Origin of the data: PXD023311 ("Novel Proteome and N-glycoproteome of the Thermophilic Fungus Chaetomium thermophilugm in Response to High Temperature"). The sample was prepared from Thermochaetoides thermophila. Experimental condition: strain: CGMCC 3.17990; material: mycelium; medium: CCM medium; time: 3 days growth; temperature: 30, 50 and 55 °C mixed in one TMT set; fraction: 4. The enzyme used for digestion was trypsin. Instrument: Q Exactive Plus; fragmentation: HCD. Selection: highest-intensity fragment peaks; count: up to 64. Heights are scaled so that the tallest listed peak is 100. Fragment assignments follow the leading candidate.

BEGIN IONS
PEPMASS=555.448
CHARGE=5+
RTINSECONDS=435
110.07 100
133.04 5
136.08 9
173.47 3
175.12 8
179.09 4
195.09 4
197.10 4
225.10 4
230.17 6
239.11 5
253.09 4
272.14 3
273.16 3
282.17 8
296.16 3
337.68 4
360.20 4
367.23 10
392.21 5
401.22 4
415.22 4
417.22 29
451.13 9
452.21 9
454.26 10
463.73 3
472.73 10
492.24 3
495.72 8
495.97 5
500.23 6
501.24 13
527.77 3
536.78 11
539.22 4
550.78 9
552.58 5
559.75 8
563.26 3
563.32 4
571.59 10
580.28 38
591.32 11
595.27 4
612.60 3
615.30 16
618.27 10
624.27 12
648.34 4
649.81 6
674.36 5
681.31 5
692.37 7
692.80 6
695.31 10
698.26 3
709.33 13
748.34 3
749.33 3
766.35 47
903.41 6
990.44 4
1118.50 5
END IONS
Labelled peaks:
175.12 → y1 +R
360.20 → y3 +AN
417.22 → y4 +G
580.28 → y5 +Y
709.33 → y6 +E
766.35 → y7 +G
903.41 → y8 +H
452.21 → y8(2+)
990.44 → y9 +S
495.72 → y9(2+)
1118.50 → y11 +GA
559.75 → y11(2+)
624.27 → y12(2+) +E
692.80 → y13(2+) +H
367.23 → b1 +[+229.1629]-H
454.26 → b2 +S
591.32 → b3 +H
296.16 → b3(2+)
692.37 → b4 +T
415.22 → b5(2+) +H
472.73 → b6(2+) +D
501.24 → b7(2+) +G
550.78 → b8(2+) +V
615.30 → b9(2+) +E
695.31 → b10(2+) +C[+57.0215]
552.58 → b12(3+) +HE
571.59 → b13(3+) +G
595.27 → b14(3+) +A
272.14 → y2-NH3
563.26 → y5-NH3
748.34 → y7-H2O
674.36 → b4-H2O
337.68 → b4-H2O(2+)
463.73 → b6-H2O(2+)
492.24 → b7-H2O(2+)
563.32 → a3
195.09 → HG internal
197.10 → SH-CO internal
225.10 → SH internal
239.11 → HT internal
253.09 → HD internal
110.07 → imm H
133.04 → imm C(cam)
136.08 → imm Y
230.17 → whole tag
First choice: [+229.1629]-HSHTHDGVEC[+57.0215]HEGASHGEYGANR (99%)
Elemental formula: C110[13C]4H166N39[15N]O40S
Explained intensity: 83%
Bond coverage: 21 of 22
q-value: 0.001
Organism: Chaetomium thermophilum
Observed mass: 2772.204 Da
Residues the ladder does not order: A21-N22